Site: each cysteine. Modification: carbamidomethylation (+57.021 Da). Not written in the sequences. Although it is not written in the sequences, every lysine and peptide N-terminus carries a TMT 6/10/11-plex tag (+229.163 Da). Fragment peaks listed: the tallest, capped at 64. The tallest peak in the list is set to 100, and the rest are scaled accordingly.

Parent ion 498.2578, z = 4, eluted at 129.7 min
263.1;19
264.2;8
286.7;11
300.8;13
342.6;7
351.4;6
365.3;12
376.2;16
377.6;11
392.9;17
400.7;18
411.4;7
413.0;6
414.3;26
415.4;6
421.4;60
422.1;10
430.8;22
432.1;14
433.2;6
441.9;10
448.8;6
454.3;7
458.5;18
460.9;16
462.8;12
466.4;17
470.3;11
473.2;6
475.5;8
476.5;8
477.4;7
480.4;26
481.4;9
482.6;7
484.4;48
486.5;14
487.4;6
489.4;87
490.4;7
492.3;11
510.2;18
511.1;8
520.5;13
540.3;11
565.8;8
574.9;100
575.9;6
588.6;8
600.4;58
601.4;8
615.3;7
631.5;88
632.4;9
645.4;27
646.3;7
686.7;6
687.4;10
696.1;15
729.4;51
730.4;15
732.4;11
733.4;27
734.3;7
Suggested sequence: ALWEIEVVHHDPCR (very strong)
PTMs: only the fixed ones; Chemical formula: C86[13C]4H137N24[15N]O24S; Explained intensity: 42%; Cleavages seen: 8 of 13; From protein: Inositol 1,4,5-trisphosphate-gated calcium channel ITPR2 (Itpr2, P29995); Observed mass: 1989.002 Da; Order taken from the database: A1-L2, V8-H9, H10-D11, P12-R14
Peak labels:
263.1;19 "?"
264.2;8 "?"
286.7;11 "?"
300.8;13 "?"
342.6;7 "y_5++"
351.4;6 "?"
365.3;12 "?"
376.2;16 "?"
377.6;11 "?"
392.9;17 "?"
400.7;18 "?"
411.4;7 "?"
413.0;6 "?"
414.3;26 "b_2"
415.4;6 "b_2 isotope"
421.4;60 "y_10+++"
422.1;10 "?"
430.8;22 "?"
432.1;14 "y_3"
433.2;6 "?"
441.9;10 "?"
448.8;6 "?"
454.3;7 "?"
458.5;18 "?"
460.9;16 "y_7++"
462.8;12 "?"
466.4;17 "?"
470.3;11 "?"
473.2;6 "?"
475.5;8 "?"
476.5;8 "?"
477.4;7 "?"
480.4;26 "?"
481.4;9 "?"
482.6;7 "?"
484.4;48 "?"
486.5;14 "?"
487.4;6 "?"
489.4;87 "?"
490.4;7 "?"
492.3;11 "?"
510.2;18 "y_8++"
511.1;8 "?"
520.5;13 "?"
540.3;11 "?"
565.8;8 "?"
574.9;100 "y_9++"
575.9;6 "?"
588.6;8 "?"
600.4;58 "b_3"
601.4;8 "b_3 isotope"
615.3;7 "?"
631.5;88 "y_10++"
632.4;9 "?"
645.4;27 "?"
646.3;7 "?"
686.7;6 "?"
687.4;10 "?"
696.1;15 "y_11++"
729.4;51 "b_4"
730.4;15 "b_4 isotope"
732.4;11 "?"
733.4;27 "?"
734.3;7 "?"

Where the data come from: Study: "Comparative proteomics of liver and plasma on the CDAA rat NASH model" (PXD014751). Material from Rattus norvegicus was analysed. Experimental condition: strain: Han Wistar (RjHan:WI); time: 12 weeks on diet; diet: CDAA and CSAA animals mixed in one TMT plex. Enzyme: trypsin. Peptides were fragmented with CID and the spectra were recorded on Orbitrap Fusion Lumos. MS2 resolution: low (0.5 m/z tolerance).